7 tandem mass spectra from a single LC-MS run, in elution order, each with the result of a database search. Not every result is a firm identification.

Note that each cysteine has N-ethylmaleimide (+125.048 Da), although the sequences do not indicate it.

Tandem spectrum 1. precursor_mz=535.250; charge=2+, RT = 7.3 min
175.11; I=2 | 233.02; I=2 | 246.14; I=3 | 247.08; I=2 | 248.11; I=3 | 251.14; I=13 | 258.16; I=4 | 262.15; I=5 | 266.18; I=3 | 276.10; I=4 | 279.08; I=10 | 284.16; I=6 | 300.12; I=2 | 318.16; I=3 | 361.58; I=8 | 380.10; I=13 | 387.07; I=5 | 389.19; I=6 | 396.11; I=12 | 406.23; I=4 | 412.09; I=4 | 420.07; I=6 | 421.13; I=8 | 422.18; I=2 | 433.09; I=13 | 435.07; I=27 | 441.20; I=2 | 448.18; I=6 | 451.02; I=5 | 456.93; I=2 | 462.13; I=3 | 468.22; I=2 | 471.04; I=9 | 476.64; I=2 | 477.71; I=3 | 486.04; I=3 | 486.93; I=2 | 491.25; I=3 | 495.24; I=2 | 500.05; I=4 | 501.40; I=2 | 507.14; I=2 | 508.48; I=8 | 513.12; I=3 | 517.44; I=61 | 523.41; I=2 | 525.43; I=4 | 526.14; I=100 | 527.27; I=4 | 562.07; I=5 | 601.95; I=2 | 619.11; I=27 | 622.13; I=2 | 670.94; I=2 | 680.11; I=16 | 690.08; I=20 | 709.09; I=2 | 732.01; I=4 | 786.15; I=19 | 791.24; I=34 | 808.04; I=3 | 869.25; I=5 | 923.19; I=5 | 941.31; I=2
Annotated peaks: 175.11 y1 +R; 262.15 y2 +S; 448.18 y4 +SV; 562.07 y5 +N; 619.11 y6 +G; 690.08 y7 +A; 791.24 y8 +T; 396.11 y8^2; 279.08 b2 +DY; 380.10 b3 +T; 451.02 b4 +A; 622.13 b6 +GN; 709.09 b7 +S; 433.09 b4-H2O; 251.14 a2; 526.14 prec-H2O^2
Possible sequences:
1. DYTAGNSVSR (almost certain)

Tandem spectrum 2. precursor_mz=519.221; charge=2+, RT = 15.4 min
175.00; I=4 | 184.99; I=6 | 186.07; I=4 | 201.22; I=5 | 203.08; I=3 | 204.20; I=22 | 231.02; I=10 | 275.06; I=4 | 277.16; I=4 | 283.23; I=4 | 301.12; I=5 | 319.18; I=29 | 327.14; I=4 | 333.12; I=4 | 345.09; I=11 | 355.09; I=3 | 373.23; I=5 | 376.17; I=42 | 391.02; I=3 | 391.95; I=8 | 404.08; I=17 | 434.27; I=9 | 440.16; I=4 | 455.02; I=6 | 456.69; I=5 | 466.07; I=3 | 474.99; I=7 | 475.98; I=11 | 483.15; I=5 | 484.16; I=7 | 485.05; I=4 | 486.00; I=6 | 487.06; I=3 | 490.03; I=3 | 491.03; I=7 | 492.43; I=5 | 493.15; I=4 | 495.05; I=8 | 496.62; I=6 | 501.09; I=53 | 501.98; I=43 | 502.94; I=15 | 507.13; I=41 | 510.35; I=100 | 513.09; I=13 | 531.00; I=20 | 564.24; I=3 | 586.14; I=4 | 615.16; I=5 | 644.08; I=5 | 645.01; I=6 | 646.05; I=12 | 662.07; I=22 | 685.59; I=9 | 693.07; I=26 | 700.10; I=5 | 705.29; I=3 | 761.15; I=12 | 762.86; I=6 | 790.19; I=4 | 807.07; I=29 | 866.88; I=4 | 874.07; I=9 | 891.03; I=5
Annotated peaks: 275.06 y2 +QK; 376.17 y3 +T; 507.13 y4 +M; 693.07 y5 +W; 807.07 y6 +N; 404.08 y6^2; 231.02 b2 +DD; 345.09 b3 +N; 531.00 b4 +W; 662.07 b5 +M; 490.03 y4-NH3; 790.19 y6-NH3; 513.09 b4-H2O; 644.08 b5-H2O; 645.01 b5-NH3; 874.07 b7-NH3; 203.08 a2; 510.35 prec-H2O^2
Possible sequences:
1. DDNWMTQK (almost certain)

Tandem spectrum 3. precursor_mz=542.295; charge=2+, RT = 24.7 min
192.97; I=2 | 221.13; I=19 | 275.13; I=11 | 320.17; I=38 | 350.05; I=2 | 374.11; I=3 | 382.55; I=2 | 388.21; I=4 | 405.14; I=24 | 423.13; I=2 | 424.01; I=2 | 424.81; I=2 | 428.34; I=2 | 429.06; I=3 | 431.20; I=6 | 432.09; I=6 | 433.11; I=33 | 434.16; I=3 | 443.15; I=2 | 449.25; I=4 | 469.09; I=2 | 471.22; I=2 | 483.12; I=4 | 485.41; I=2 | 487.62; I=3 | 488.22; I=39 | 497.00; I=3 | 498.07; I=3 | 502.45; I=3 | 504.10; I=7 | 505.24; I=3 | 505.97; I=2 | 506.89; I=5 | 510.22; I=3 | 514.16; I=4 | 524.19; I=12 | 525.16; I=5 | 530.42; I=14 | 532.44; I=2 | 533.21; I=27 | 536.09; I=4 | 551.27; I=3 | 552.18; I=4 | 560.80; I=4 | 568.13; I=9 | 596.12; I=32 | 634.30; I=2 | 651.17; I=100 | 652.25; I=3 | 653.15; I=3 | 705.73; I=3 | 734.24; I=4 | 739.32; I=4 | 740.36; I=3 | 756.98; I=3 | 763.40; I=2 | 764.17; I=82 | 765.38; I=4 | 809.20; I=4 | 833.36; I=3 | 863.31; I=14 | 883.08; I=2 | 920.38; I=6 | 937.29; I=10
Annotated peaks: 275.13 y2 +QK; 374.11 y3 +V; 431.20 y4 +G; 488.22 y5 +G; 651.17 y6 +Y; 863.31 y8 +IV; 221.13 b2 +YG; 433.11 b4 +IV; 596.12 b5 +Y; 653.15 b6 +G; 809.20 b8 +GV; 937.29 b9 +Q; 471.22 y5-NH3; 192.97 a2; 405.14 a4; 568.13 a5; 533.21 prec-H2O^2; 434.16 b4 13C; 652.25 y6 13C
Possible sequences:
1. YGIVYGGVQK (more likely than not)
2. YGVIYGGVQK (less likely)

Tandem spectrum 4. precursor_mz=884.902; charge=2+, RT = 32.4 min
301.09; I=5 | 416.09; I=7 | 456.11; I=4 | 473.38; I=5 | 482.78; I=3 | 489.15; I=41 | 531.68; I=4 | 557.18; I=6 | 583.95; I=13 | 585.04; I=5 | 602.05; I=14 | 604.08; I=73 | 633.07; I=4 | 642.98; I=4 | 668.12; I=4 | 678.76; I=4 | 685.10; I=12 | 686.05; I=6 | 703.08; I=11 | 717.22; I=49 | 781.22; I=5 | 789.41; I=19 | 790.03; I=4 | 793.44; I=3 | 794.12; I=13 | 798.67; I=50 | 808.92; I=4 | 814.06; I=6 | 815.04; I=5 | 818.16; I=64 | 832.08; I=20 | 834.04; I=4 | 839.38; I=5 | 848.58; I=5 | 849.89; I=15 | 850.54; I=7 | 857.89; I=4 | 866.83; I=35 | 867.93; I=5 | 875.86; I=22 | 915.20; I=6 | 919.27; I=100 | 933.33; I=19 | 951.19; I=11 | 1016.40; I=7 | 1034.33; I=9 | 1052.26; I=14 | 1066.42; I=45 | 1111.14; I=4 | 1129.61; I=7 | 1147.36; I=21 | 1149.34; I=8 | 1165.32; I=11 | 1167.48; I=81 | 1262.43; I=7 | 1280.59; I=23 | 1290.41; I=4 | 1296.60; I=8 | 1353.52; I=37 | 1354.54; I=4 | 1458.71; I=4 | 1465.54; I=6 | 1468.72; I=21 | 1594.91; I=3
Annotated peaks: 489.15 y4; 604.08 y5 +D; 717.22 y6 +L; 818.16 y7 +T; 919.27 y8 +T; 1066.42 y9 +F; 1167.48 y10 +T; 1296.60 y11 +E; 1353.52 y12 +G; 1468.72 y13 +D; 798.67 y14^2 +Q; 301.09 b3 +TAQ; 416.09 b4 +D; 602.05 b6 +GE; 703.08 b7 +T; 951.19 b9 +FT; 1052.26 b10 +T; 1165.32 b11 +L; 1280.59 b12 +D; 1465.54 b14 +GQ; 1149.34 y10-H2O; 456.11 b5-NH3; 685.10 b7-H2O; 832.08 b8-H2O; 933.33 b9-H2O; 1034.33 b10-H2O; 1147.36 b11-H2O; 1262.43 b12-H2O; 583.95 b6-H2O or y10^2; 875.86 prec-H2O^2; 1354.54 y12 13C
Possible sequences:
1. TAQDGETFTTLDGQER (almost certain)

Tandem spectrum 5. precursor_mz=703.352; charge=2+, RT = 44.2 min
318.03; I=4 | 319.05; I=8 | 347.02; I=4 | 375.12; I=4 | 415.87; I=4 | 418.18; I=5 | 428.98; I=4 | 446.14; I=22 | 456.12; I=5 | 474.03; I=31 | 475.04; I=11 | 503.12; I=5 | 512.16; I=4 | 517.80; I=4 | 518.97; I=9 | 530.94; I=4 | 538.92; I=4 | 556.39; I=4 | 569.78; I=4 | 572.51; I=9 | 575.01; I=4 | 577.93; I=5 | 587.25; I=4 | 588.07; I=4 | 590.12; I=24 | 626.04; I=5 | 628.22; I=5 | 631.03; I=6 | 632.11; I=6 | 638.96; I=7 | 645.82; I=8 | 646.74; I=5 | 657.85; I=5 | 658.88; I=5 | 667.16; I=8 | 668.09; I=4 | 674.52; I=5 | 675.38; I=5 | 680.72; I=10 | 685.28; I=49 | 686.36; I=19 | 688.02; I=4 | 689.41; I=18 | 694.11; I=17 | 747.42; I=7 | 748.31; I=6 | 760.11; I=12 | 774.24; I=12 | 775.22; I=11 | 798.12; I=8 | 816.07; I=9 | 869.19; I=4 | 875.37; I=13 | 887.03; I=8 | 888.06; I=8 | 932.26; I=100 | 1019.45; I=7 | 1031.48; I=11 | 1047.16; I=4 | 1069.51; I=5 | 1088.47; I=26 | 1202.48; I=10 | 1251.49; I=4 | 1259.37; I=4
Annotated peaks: 319.05 y3 +DGK; 418.18 y4 +V; 518.97 y5 +T; 590.12 y6 +A; 689.41 y7 +V; 760.11 y8 +A; 875.37 y9 +D; 932.26 y10 +G; 1031.48 y11 +V; 1088.47 y12 +G; 1251.49 y13 +Y; 318.03 b3 +GPY; 375.12 b4 +G; 474.03 b5 +V; 530.94 b6 +G; 816.07 b9 +DAV; 1202.48 b13; 1259.37 b14 +G; 456.12 b5-H2O; 628.22 b7-H2O; 798.12 b9-H2O; 869.19 b10-H2O; 347.02 a4; 446.14 a5; 503.12 a6; 694.11 prec-H2O^2; 475.04 b5 13C
Possible sequences:
1. GPYGVGDAVATVDGK (almost certain)

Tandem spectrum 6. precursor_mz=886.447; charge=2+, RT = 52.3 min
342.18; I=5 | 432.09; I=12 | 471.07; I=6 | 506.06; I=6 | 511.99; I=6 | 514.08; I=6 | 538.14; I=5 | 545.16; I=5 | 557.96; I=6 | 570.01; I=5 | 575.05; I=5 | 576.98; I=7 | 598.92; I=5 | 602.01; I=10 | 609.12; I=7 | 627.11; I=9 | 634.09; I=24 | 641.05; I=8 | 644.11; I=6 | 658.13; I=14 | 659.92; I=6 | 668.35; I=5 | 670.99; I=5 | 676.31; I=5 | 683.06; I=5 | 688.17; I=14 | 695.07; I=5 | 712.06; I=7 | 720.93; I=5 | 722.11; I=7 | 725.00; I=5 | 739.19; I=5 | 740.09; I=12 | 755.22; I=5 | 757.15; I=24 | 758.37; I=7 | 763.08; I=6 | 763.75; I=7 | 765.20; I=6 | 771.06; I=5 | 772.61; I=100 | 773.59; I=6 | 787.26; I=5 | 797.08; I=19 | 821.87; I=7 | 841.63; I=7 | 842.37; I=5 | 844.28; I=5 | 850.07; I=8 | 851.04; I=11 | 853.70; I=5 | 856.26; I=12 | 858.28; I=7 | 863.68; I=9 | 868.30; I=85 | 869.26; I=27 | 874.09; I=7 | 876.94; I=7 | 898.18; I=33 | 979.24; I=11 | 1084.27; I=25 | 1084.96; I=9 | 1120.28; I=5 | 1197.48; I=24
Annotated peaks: 506.06 y6; 576.98 y7 +A; 634.09 y8 +G; 797.08 y9 +Y; 898.18 y10 +T; 1084.27 y12 +SV; 1197.48 y13 +I; 772.61 y16^2 +PSY; 575.05 b5; 688.17 b6 +I; 432.09 y5-NH3; 979.24 y11-H2O; 557.96 b5-NH3; 670.99 b6-NH3; 757.15 b7-H2O; 856.26 b8-H2O; 1120.28 b10-H2O
Possible sequences:
1. LNPSYISVTYGAGGGTSK (highly likely)

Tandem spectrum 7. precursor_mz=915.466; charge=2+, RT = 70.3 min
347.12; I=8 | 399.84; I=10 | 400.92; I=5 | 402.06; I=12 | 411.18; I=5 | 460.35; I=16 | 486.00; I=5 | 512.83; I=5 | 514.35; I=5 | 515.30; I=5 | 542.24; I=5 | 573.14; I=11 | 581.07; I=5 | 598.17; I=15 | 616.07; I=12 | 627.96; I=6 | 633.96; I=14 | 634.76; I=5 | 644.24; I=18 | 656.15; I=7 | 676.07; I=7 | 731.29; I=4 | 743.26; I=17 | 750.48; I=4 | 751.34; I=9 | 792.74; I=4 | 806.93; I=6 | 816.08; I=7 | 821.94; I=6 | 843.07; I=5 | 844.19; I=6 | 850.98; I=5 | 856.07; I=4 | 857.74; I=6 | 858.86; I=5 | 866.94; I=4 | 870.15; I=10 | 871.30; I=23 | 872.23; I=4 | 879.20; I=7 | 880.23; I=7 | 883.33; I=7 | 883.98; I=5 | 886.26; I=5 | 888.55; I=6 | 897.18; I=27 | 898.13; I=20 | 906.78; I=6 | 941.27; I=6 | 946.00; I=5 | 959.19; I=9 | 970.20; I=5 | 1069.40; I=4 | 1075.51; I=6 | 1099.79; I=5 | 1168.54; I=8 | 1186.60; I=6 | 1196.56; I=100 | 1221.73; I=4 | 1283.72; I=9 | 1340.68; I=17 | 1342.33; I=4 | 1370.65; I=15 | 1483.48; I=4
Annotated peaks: 347.12 y3 +TAR; 460.35 y4 +L; 573.14 y5 +I; 644.24 y6 +A; 743.26 y7 +V; 871.30 y8 +Q; 1196.56 y11 +PEV; 1283.72 y12 +S; 1340.68 y13 +G; 633.96 b7; 731.29 b8 +P; 959.19 b10 +EV; 1370.65 b14; 1483.48 b15 +L; 616.07 b7-H2O; 941.27 b10-H2O; 1069.40 b11-H2O; 872.23 y8 13C
Possible sequences:
1. SEGDTGSPEVQVAILTAR (almost certain)

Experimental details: Protease for the digest: trypsin. Mass spectrometer: Orbitrap Fusion Lumos. Fragmentation method: CID. Fragment masses are of low resolution, good to about 0.5 m/z.